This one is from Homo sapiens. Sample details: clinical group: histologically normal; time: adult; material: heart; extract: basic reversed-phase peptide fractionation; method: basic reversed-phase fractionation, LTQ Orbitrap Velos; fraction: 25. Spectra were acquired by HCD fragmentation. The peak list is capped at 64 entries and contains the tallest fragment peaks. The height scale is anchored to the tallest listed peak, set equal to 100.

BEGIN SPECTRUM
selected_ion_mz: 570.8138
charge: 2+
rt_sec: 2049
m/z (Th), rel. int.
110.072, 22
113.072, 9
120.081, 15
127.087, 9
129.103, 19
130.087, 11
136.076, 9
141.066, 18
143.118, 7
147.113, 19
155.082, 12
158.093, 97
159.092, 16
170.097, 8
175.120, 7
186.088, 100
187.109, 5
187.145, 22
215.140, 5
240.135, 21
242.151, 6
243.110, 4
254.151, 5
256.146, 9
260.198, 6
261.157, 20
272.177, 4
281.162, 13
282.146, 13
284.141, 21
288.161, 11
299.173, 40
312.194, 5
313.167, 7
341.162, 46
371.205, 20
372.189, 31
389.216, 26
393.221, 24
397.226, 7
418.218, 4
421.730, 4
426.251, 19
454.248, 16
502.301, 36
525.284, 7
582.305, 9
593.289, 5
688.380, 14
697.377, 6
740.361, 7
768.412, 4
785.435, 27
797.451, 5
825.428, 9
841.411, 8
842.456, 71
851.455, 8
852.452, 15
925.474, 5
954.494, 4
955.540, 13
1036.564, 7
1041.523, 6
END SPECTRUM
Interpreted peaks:
mz,ion
127.087,int(GP-CO)
129.103,y1-H2O
130.087,y1-NH3
147.113,y1
155.082,int(GP)
158.093,a2
159.092,W immonium
186.088,b2
242.151,int(IQ)
243.110,int(QN)
256.146,int(PW-CO)
261.157,y2
281.162,b3-H2O
282.146,b3-NH3
284.141,int(PW)
299.173,b3
341.162,int(GPW)
371.205,y3-H2O
372.189,y3-NH3
389.216,y3
393.221,y6++
397.226,int(PWI)
421.730,y7++
454.248,int(IGPW)
502.301,y4
525.284,int(PWIQ)
688.380,y5
768.412,y6-NH3
785.435,y6
825.428,y7-NH3
842.456,y7
955.540,y8
Best match: NAIGPWIQNK
Match confidence: 99%
Molecular formula: C52H81N15O14
Precursor mass error: +3.8 ppm
Explained intensity: 72%
Bond coverage: 8 of 9
Organism: Homo sapiens
Order taken from the database: N1-A2